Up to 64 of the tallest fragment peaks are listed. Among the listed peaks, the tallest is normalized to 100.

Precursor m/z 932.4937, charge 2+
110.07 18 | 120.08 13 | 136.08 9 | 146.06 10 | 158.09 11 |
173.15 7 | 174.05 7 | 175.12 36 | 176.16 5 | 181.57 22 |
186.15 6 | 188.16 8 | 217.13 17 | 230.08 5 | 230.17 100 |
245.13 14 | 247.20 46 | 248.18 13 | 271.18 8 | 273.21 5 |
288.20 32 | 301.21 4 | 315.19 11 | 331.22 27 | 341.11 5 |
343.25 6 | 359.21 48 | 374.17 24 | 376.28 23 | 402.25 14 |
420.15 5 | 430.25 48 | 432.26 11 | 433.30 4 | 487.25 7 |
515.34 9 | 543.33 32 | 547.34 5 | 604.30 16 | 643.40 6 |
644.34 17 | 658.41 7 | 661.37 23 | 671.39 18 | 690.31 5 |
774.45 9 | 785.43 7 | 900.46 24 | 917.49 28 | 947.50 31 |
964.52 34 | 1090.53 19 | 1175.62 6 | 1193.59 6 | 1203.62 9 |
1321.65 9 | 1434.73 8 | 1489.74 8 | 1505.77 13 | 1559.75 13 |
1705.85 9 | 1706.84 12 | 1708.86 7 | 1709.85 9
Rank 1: (tmt)-EALQNDW(kyn)LPFELR, probable
Formula: C82[13C]4H131N20[15N]O25; Backbone bonds with an ion: 10 of 12; Taxon: Mus musculus; Observed mass: 1862.973 Da
Ion assignments:
175.12	y_1 +R
288.20	y_2 +L
661.37	y_5 +PFE
774.45	y_6 +L
964.52	y_7 +W(kyn)
1193.59	y_9 +ND
1321.65	y_10 +Q
1434.73	y_11 +L
1505.77	y_12 +A
359.21	b_1 +(tmt)-E
430.25	b_2 +A
543.33	b_3 +L
671.39	b_4 +Q
785.43	b_5 +N
900.46	b_6 +D
1090.53	b_7 +W(kyn)
1203.62	b_8 +L
158.09	y_1-NH3
271.18	y_2-NH3
644.34	y_5-NH3
947.50	y_7-NH3
1559.75	b_11-NH3
331.22	a_1
402.25	a_2
515.34	a_3
643.40	a_4
1175.62	a_8
217.13	internal PF-CO
230.08	internal ND
245.13	internal PF
374.17	internal PFE
420.15	internal NDW(kyn)
487.25	internal LPFE
120.08	imm(F)
230.17	whole tag

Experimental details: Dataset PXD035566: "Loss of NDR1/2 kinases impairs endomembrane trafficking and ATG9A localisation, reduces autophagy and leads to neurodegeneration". Organism(s): Mus musculus. The sample: strain: C57BL/6J background; material: hippocampus; time: postnatal day 20; extract: total proteome (phospho-enrichment flow-through), high-pH reversed-phase fraction; tmt mix: 5 control and 5 Ndr1/2 double knockout hippocampi; fraction: high-pH fraction 4. Digestion enzyme: trypsin. Instrument: Orbitrap Eclipse, HCD.